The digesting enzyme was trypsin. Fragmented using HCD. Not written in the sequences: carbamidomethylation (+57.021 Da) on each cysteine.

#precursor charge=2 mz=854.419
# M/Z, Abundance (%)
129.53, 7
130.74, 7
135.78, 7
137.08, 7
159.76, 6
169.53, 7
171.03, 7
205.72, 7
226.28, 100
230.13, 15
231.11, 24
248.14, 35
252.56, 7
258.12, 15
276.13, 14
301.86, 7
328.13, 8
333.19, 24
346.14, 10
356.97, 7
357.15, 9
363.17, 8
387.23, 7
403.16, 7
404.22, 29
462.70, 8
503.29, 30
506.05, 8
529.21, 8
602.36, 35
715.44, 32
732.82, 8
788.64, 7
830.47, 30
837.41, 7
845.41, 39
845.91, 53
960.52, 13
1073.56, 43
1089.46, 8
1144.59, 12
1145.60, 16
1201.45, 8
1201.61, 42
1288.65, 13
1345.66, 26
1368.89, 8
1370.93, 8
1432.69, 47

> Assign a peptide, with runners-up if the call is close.
  QFSGSGANEDIVVASAR [0.99]

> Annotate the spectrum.
a2 248.14 | b2-H2O 258.12 | b2 276.13 | y3 333.19 | b3-NH3 346.14 | b3 363.17 | b4-NH3 403.16 | y4 404.22 | y5 503.29 | y6 602.36 | y7 715.44 | y8 830.47 | parent-H2O^2 845.41 | parent-NH3^2 845.91 | y10 1073.56 | y11 1144.59 | y11 iso1 1145.60 | y12 1201.61 | y13 1288.65 | y14 1345.66 | y15 1432.69

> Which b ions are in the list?
b2 and b3.

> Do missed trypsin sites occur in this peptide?
The peptide contains none.